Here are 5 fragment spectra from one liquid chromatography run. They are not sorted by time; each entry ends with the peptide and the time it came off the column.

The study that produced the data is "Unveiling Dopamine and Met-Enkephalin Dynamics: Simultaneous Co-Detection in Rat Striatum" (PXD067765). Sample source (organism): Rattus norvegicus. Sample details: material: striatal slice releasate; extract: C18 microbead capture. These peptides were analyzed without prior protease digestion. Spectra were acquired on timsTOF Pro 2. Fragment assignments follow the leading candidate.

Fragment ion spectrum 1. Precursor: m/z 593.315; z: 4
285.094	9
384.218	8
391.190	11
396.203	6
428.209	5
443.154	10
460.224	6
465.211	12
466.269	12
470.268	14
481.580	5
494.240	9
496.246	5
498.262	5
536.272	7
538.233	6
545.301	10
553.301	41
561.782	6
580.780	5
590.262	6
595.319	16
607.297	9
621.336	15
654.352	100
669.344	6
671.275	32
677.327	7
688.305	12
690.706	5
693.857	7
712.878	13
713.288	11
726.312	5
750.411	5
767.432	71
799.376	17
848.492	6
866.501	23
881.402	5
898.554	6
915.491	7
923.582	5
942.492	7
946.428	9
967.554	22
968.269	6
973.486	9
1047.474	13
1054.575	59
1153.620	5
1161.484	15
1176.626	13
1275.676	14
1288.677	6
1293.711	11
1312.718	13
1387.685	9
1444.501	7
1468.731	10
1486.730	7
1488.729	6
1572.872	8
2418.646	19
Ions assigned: 466.269 [y3], 553.301 [y4], 654.352 [y5], 767.432 [y6], 384.218 [y6^2], 866.501 [y7], 967.554 [y8], 1054.575 [y9], 1153.620 [y10], 285.094 [b2], 443.154 [b4], 671.275 [b6], 799.376 [b7], 946.428 [b8], 536.272 [y4-NH3], 750.411 [y6-NH3], 848.492 [y7-H2O], 1293.711 [y12-H2O], 538.233 [b5-H2O], 391.190 [b7-H2O^2], 465.211 [b8-NH3^2], 1486.730 [b14-H2O]
Suggested sequence: M(ox)HASLDKFLASVSTVLTSKYR (confidence 0.99)
tR = 20.6 min

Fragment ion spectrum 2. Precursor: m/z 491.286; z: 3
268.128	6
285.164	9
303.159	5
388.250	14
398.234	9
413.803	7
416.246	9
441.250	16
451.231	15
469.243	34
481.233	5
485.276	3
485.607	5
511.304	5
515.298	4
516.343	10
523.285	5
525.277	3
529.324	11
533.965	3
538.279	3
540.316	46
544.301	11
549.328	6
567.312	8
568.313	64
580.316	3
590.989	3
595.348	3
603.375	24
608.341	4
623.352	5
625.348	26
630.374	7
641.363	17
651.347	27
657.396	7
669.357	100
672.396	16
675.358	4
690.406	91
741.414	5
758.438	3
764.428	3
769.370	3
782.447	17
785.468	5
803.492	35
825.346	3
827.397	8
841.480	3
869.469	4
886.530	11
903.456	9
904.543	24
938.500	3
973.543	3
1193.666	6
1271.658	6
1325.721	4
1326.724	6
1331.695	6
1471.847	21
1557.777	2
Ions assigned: 388.250 [y3], 516.343 [y4], 603.375 [y5], 690.406 [y6], 803.492 [y7], 904.543 [y8], 285.164 [b2], 469.243 [b4], 568.313 [b5], 669.357 [b6], 782.447 [b7], 869.469 [b8], 1325.721 [b12], 672.396 [y6-H2O], 785.468 [y7-H2O], 886.530 [y8-H2O], 451.231 [b4-H2O], 651.347 [b6-H2O], 764.428 [b7-H2O], 938.500 [b9-H2O], 441.250 [a4], 540.316 [a5], 641.363 [a6], 841.480 [a8], 485.276 [parent-H2O^3], 485.607 [parent-NH3^3], 1471.847 [parent], 303.159 [int(SSK)], 416.246 [int(ISSK)], 1326.724 [b12 13C]
Suggested sequence: RQPSVTISSKIQK (confidence 0.99)
tR = 11.7 min

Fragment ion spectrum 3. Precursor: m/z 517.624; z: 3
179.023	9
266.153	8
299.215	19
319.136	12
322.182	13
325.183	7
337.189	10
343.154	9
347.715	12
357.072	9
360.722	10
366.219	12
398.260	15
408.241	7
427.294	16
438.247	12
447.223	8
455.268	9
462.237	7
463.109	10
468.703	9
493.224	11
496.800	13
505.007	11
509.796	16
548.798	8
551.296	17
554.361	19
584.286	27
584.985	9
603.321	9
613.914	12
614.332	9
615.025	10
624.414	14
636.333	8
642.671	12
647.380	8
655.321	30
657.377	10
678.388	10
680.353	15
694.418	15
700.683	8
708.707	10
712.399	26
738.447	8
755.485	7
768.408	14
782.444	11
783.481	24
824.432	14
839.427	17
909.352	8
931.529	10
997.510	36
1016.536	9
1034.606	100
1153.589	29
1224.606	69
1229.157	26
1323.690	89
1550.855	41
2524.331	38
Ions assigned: 319.136 [y2], 447.223 [y3], 584.286 [y4], 655.321 [y5], 768.408 [y6], 839.427 [y7], 997.510 [y9], 548.798 [y10^2], 1153.589 [y11], 1224.606 [y12], 1323.690 [y13], 398.260 [b4], 554.361 [b6], 783.481 [b9], 694.418 [b8-H2O], 347.715 [b8-H2O^2], 1550.855 [parent], 322.182 [int(LAH)], 337.189 [int(AHK)]
Suggested sequence: KVVAGVASALAHKYH (confidence 0.99)
tR = 24.9 min

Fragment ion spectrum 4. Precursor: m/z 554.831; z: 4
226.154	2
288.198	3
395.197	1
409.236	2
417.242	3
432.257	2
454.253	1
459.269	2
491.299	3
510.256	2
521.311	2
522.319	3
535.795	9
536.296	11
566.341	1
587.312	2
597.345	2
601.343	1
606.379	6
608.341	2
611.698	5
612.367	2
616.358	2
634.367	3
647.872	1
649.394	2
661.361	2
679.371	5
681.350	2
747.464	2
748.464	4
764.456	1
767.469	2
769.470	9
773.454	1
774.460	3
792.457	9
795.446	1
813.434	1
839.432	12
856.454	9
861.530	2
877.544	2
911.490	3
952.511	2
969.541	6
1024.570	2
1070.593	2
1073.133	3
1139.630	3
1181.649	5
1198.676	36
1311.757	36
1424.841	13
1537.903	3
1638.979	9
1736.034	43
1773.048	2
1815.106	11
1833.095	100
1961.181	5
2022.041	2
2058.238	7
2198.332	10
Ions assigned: 288.198 [y2], 417.242 [y3], 856.454 [y7], 969.541 [y8], 1070.593 [y9], 535.795 [y9^2], 1198.676 [y10], 1311.757 [y11], 1424.841 [y12], 1537.903 [y13], 769.470 [y13^2], 1638.979 [y14], 1736.034 [y15], 1833.095 [y16], 611.698 [y16^3], 1961.181 [y17], 2058.238 [y18], 1073.133 [y19^2], 679.371 [b7], 792.457 [b8], 839.432 [y7-NH3], 952.511 [y8-NH3], 1181.649 [y10-NH3], 647.872 [y11-NH3^2], 1815.106 [y16-H2O], 661.361 [b7-H2O], 774.460 [b8-H2O], 764.456 [a8], 226.154 [int(PK)], 409.236 [int(PPTL)], 521.311 [int(PKPPT)], 522.319 [int(PPTLI)], 536.296 [y9^2 13C]
Suggested sequence: ASPKPPTLIIKTIPGREELR (confidence 0.99)
tR = 15.6 min

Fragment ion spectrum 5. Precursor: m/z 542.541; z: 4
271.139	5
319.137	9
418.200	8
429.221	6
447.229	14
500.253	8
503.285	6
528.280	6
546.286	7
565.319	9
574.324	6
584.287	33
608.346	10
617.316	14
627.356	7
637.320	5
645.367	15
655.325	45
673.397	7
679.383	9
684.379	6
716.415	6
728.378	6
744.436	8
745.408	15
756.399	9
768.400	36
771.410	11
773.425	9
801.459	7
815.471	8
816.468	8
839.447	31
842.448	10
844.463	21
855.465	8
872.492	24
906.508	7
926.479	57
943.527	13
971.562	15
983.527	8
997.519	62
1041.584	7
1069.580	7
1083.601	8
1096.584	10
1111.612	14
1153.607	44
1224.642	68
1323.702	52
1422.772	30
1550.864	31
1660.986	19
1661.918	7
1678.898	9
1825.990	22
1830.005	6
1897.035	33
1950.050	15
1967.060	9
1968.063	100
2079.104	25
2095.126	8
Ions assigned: 319.137 [y2], 447.229 [y3], 584.287 [y4], 655.325 [y5], 768.400 [y6], 839.447 [y7], 926.479 [y8], 997.519 [y9], 1096.584 [y10], 1153.607 [y11], 1224.642 [y12], 1323.702 [y13], 1422.772 [y14], 1550.864 [y15], 1678.898 [y16], 1825.990 [y17], 1897.035 [y18], 1968.063 [y19], 271.139 [b3], 844.463 [b8], 943.527 [b9], 574.324 [b18^3], 429.221 [y3-H2O], 1661.918 [y16-NH3], 1950.050 [y19-H2O], 2079.104 [y20-NH3], 728.378 [b7-NH3], 816.468 [a8], 418.200 [int(QAAF)], 500.253 [int(AHKY)]
Suggested sequence: AQAAFQKVVAGVASALAHKYH (confidence 0.99)
tR = 19.6 min